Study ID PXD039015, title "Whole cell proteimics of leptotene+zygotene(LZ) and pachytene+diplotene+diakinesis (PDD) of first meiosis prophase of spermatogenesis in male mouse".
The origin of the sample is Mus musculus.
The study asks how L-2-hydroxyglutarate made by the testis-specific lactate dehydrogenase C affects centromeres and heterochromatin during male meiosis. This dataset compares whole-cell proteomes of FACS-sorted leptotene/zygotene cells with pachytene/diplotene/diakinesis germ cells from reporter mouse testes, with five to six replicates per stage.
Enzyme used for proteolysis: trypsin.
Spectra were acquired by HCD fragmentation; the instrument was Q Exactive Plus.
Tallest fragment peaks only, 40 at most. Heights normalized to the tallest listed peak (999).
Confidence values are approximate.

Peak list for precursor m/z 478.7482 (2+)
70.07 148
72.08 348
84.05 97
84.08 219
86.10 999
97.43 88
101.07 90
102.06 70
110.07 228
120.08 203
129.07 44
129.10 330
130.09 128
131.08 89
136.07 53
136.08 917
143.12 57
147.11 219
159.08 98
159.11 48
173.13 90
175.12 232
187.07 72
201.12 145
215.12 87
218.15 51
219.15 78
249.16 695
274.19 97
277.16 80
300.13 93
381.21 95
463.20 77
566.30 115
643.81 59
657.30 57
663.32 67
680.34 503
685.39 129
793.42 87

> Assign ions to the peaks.
147.11: y1; 218.15: y2; 381.21: y3; 566.30: y5; 680.34: y6; 793.42: y7; 277.16: b2; 129.10: y1-H2O; 130.09: y1-NH3; 201.12: y2-NH3; 663.32: y6-NH3; 249.16: a2; 300.13: internal NGQ; 463.20: internal NGQY; 84.05: imm(Q-NH3); 84.08: imm(K-NH3); 86.10: imm(L/I); 101.07: imm(Q); 136.08: imm(Y)

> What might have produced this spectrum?
YINGQYAK, 99%

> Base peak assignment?
The peak at m/z 86.10 belongs to imm(L/I), i.e. the immonium ion of leucine or isoleucine.

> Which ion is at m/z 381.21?
For m/z 381.21, the assignment is y3: the last 3 residues (YAK), charge 1+.

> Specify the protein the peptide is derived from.
FK506-binding protein 15 (Fkbp15, Q6P9Q6), residues 84 to 91.

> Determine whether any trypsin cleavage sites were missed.
None were missed.